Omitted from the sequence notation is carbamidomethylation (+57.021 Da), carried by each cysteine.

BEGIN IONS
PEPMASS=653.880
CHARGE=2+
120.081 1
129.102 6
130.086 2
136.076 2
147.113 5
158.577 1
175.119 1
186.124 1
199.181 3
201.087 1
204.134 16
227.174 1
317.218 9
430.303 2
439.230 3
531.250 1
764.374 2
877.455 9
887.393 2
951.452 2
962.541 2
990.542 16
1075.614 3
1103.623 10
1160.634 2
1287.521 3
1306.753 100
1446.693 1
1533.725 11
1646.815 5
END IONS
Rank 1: FYRAPEIIIGK
Estimated confidence: very high, 99%
Mods: none
Theoretical neutral mass: 1305.7445 Da
Cleavages seen: 5 of 10
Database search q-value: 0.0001
Source protein: Serine/threonine-protein kinase PRP4 homolog (PRP4K, Q13523)
Organism: Homo sapiens
Assignments:
147.113  y(1)+ +K
204.134  y(2)+ +G
317.218  y(3)+ +I
430.303  y(4)+ +I
764.374  b(6)+
877.455  b(7)+ +I
439.230  b(7)++
990.542  b(8)+ +I
1103.623  b(9)+ +I
1160.634  b(10)+ +G
129.102  y(1)-H2O+
130.086  y(1)-NH3+
186.124  y(2)-H2O+
962.541  a(8)+
1306.753  prec+
120.081  Imm-F
136.076  Imm-Y

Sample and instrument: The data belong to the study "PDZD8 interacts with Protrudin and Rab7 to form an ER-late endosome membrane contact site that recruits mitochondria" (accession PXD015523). Sampled organism(s): Homo sapiens. The sample: strain: HCT116; material: cells; treatment: DSP crosslinking; extract: immunoprecipitation, on-bead tryptic digest. Digestion: trypsin. Instrument of acquisition: Q Exactive Plus. Fragment peaks have been charge-reduced to 1+ wherever their charge could be determined.